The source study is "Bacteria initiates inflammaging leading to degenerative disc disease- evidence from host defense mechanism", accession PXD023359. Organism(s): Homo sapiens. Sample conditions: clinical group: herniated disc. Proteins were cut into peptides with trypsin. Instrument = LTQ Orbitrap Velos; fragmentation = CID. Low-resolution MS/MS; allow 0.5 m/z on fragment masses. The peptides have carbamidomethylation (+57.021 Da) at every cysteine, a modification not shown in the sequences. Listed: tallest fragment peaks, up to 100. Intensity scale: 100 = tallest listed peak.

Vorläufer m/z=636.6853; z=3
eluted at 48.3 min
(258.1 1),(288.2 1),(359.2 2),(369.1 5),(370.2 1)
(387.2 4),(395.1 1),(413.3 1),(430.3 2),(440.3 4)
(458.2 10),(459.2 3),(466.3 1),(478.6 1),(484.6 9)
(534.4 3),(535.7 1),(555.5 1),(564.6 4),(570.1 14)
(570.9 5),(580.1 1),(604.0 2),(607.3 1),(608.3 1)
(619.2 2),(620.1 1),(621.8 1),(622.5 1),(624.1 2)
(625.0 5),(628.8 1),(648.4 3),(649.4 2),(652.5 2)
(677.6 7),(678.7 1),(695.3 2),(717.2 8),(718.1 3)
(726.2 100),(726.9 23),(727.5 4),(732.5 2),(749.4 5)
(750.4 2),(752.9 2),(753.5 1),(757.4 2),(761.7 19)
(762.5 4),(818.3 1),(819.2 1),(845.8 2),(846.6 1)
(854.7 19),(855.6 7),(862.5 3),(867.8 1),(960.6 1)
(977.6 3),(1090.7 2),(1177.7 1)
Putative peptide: VTWAPPPS(-18.01)IDLTNFLVR (80%)
Explained peaks: 534.4 -> y4; 648.4 -> y5; 862.5 -> y7; 977.6 -> y8; 1090.7 -> y9; 677.6 -> y12(2+); 726.2 -> y13(2+); 854.7 -> y15(2+); 458.2 -> b4; 369.1 -> b3-H2O; 440.3 -> b4-H2O; 430.3 -> a4; 717.2 -> y13-H2O(2+) or y13-NH3(2+); 761.7 -> y14(2+) or b14(2+); 370.2 -> b3-H2O isotope; 459.2 -> b4 isotope; 649.4 -> y5 isotope